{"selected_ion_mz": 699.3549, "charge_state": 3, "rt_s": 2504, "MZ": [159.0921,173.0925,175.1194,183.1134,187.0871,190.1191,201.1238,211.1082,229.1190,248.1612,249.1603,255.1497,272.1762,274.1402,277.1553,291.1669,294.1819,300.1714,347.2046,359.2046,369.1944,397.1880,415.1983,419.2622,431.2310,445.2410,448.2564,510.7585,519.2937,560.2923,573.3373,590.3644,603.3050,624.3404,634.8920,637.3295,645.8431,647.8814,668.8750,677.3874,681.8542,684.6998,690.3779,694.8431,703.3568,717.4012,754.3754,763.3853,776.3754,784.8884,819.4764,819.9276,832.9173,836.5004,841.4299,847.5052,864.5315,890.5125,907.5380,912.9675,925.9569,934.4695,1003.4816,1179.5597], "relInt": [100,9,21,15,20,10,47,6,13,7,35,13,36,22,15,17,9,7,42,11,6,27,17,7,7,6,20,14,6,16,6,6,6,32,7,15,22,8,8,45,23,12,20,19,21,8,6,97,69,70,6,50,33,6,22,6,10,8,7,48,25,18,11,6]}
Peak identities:
mz,ion
175.1194,y1 +R
347.2046,y3 +TA
717.4012,y6 +RVD
359.2046,y6 2+
510.7585,y9 2+ +STD
560.2923,y10 2+ +V
645.8431,y11 2+ +K(carb)
703.3568,y12 2+ +D
784.8884,y13 2+ +Y
841.4299,y14 2+ +I
934.4695,y15 2+ +W
229.1190,b2 +EV
415.1983,b3 +W
925.9569,b15 2+
1003.4816,y9-NH3
637.3295,y11-NH3 2+
694.8431,y12-NH3 2+
776.3754,y13-NH3 2+
832.9173,y14-NH3 2+
211.1082,b2-H2O
397.1880,b3-H2O
201.1238,a2
173.0925,internal TA
249.1603,internal IY-CO
272.1762,internal WI-CO
277.1553,internal IY
300.1714,internal WI
159.0921,Imm-W
Call: EVWIYDK(carb)VSTDRVDTAR
Confidence: good, 85%
Alternative assignments: -
Monoisotopic mass: 2095.0334 Da
Precursor error: +4.5 ppm
Bonds covered: 11 of 16
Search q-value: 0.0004
From protein: Lipoprotein SmpA/OmlA domain-containing protein (NITINOP_3325, A0A0S4KY91)
Protein positions: 66-82
Species: Candidatus Nitrospira
Precursor neutral mass: 2095.043 Da

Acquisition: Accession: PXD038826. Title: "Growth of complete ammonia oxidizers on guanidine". Sample from Candidatus Nitrospira inopinata. Enzyme: trypsin. Note that the data were acquired on Q Exactive HF with HCD fragmentation.